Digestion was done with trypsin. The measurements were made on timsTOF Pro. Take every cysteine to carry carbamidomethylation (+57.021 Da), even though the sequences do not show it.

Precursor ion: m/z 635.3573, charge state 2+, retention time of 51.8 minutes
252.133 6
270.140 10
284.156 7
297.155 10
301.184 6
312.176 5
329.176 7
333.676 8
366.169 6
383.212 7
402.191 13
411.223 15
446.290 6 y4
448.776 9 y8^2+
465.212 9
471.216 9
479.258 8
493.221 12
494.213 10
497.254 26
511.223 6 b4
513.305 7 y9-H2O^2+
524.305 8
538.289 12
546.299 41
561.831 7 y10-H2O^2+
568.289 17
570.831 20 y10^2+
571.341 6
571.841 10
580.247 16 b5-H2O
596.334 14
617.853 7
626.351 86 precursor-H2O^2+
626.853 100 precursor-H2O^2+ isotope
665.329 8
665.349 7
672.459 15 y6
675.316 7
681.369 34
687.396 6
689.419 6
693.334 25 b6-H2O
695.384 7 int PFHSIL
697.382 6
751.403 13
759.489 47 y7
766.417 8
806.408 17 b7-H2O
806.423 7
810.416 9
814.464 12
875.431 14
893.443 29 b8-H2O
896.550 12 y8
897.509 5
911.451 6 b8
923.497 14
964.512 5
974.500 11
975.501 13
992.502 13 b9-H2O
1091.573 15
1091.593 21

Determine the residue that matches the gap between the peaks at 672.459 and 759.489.
Between the peaks lies a gap of 87.030, matching serine (S), for which the residue mass is 87.032.

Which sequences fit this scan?
1. EPFHSILSVLK | almost certain, 99%
Another precursor seems to contribute: ISSVQSIVPALEIANAHR, 3+, precursor 635.68. Ions: y2 312.18, y3 383.21, y4 497.25, y5 568.29, y6 681.37, y7 810.42, y8 923.50